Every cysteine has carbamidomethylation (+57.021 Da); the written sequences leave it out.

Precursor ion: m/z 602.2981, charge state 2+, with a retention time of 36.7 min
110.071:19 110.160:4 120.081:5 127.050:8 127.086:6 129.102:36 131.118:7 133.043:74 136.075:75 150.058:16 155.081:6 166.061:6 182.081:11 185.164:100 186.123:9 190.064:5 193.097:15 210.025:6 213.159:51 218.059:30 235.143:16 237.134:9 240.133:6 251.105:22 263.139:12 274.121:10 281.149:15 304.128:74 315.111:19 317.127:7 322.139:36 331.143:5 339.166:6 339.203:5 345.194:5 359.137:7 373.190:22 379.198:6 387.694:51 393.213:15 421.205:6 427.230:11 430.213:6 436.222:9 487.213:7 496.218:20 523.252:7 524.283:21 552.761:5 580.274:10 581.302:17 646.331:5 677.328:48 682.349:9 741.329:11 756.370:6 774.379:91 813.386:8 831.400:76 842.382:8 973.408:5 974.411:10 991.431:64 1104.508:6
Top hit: VLCGPPGSGKTM
Confidence: 99%
PTMs: only the fixed ones; Precursor error: +2.4 ppm; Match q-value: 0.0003; Organism: Homo sapiens; Observed mass: 1202.582 Da; Cleavage: one end was not made by the enzyme; Residues whose order the peaks leave open: none
Peaks accounted for:
m/z 127.086: internal GP-CO
m/z 133.043: imm C(cam)
m/z 150.058: y1
m/z 155.081: internal GP
m/z 185.164: a2
m/z 186.123: internal GK
m/z 190.064: internal CG-CO
m/z 213.159: b2
m/z 218.059: internal CG
m/z 251.105: y2
m/z 274.121: internal LC
m/z 315.111: internal CGP
m/z 331.143: internal LCG
m/z 339.166: y7^2+
m/z 345.194: a3
m/z 373.190: b3
m/z 379.198: y3
m/z 387.694: y8^2+
m/z 427.230: internal PGSGK
m/z 430.213: b4
m/z 436.222: y4
m/z 487.213: y10-H2O^2+
m/z 496.218: y10^2+
m/z 523.252: y5
m/z 524.283: internal PPGSGK
m/z 552.761: y11^2+
m/z 580.274: y6
m/z 677.328: y7
m/z 756.370: y8-H2O
m/z 774.379: y8
m/z 813.386: y9-H2O
m/z 831.400: y9
m/z 974.411: y10-NH3
m/z 991.431: y10
m/z 1104.508: y11

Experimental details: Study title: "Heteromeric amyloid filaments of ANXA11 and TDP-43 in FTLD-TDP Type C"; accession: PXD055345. This one is from Homo sapiens. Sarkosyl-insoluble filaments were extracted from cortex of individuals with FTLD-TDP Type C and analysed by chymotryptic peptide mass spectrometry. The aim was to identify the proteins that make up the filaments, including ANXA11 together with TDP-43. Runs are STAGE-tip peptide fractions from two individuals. Recorded for this sample: material: prefrontal cortex, sarkosyl-insoluble filament extract; clinical group: FTLD-TDP type C; extract: sarkosyl-insoluble, chymotrypsin digest; fraction: 3. Protease used: chymotrypsin. Instrument = Q Exactive Plus; fragmentation = HCD.